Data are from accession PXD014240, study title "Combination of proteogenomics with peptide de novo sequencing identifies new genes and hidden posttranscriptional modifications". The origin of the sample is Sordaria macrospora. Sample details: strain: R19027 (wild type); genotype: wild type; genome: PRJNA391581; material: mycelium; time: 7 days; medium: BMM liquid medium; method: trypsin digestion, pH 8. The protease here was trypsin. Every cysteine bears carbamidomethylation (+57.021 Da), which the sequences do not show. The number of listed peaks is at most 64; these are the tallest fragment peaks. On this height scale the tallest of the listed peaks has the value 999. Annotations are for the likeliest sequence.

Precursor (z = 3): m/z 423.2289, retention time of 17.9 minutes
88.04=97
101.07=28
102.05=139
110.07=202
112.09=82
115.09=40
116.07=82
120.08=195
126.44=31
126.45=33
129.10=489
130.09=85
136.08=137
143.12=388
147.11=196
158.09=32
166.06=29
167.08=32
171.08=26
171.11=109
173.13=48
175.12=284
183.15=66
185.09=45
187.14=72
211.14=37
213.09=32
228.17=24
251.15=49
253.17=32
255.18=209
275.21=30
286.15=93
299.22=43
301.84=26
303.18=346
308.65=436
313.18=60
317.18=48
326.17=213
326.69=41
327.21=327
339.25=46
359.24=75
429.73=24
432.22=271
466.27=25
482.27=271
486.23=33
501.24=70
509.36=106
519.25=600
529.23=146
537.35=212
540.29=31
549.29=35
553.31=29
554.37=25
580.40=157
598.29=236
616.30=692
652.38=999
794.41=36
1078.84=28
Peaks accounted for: y1 +R at 175.12, y2 +Q at 303.18, y3 +E at 432.22, y4 +S at 519.25, y5 +P at 616.30, y5²⁺ at 308.65, y9²⁺ at 549.29, b2 +GL at 171.11, b3 +R at 327.21, b5 +PL at 537.35, b6 +D at 652.38, b6²⁺ at 326.69, y1-NH3 at 158.09, y2-NH3 at 286.15, y4-H2O at 501.24, y5-H2O at 598.29, a2 at 143.12, a3 at 299.22, a5 at 509.36, internal-PS-H2O at 167.08, internal-PL-CO at 183.15, internal-PS at 185.09, internal-PL at 211.14, internal-DP at 213.09, internal-PLD at 326.17, internal-RPLD at 482.27, imm D at 88.04, imm Q at 101.07, imm E at 102.05, imm R-NH3 at 112.09
Shortlist:
  GLRPLDPSEQR (99%)
Explained intensity: 69% | Bonds covered: 8 of 10 | Protein: Protein SDS23 (SMACR_03525, A0A8S9A3Z6) | Location: 504-514 | Taxon: Sordaria macrospora | Specificity: one end was not made by the enzyme | Order taken from the database: G1-L2, P4-L5